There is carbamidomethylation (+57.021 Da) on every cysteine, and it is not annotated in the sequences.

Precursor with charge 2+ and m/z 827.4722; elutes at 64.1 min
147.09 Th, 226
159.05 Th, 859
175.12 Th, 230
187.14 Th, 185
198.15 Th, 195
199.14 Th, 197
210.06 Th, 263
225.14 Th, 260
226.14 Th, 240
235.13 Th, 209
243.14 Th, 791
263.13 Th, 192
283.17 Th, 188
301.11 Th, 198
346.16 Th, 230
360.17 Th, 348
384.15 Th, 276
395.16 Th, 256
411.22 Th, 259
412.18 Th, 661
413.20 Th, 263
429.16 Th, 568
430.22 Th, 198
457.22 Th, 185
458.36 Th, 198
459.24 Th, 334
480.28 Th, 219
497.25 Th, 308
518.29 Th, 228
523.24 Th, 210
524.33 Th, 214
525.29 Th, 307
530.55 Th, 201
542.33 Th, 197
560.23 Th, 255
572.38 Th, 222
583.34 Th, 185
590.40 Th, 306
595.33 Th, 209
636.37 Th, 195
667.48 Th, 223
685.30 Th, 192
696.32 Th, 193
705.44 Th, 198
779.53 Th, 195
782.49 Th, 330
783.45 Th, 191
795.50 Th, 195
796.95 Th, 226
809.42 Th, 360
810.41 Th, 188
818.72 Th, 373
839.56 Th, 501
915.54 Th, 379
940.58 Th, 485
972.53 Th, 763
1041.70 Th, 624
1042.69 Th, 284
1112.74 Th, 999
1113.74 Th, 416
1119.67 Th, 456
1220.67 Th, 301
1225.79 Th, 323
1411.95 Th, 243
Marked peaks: 147.09 is y1 +K, 360.17 is y4 +AAA, 459.24 is y5 +V, 572.38 is y6 +I, 782.49 is y8 +PL, 839.56 is y9 +G, 940.58 is y10 +T, 1041.70 is y11 +T, 1112.74 is y12 +A, 1225.79 is y13 +L, 1411.95 is y14 +W, 243.14 is b2 +QN, 429.16 is b3 +W, 542.33 is b4 +L, 667.48 is y7-H2O, 225.14 is b2-H2O, 411.22 is b3-H2O, 412.18 is b3-NH3, 524.33 is b4-H2O, 525.29 is b4-NH3, 595.33 is b5-H2O, 696.32 is b6-H2O, 818.72 is precursor-H2O++, 159.05 is immonium W, 430.22 is b3 isotope, 783.45 is y8 isotope, 1042.69 is y11 isotope, 1113.74 is y12 isotope
Sequence: QNWLATTGPLIVAAAK, 99%
PTMs: none; Theoretical neutral mass: 1652.9250 Da; Precursor mass error: +2.9 ppm; Cleavages seen: 11 of 15; From protein: Uncharacterized protein (Tb07.10C21.590, Q582F9); Position in protein: 1199-1214; Stretches of unproven order: Q1-N2, P9-L10

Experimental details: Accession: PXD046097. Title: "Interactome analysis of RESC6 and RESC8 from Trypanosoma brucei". organism=Trypanosoma brucei. Recorded for this sample: strain: procyclic form 29-13; material: mitochondrial extract; extract: streptavidin pulldown of biotinylated proteins; genotype: RESC6-TurboID, RESC14 RNAi. Digestion was done with trypsin. The instrument was Orbitrap Fusion Lumos, and the fragmentation method was HCD. Fragment masses are of low resolution, good to about 0.5 m/z.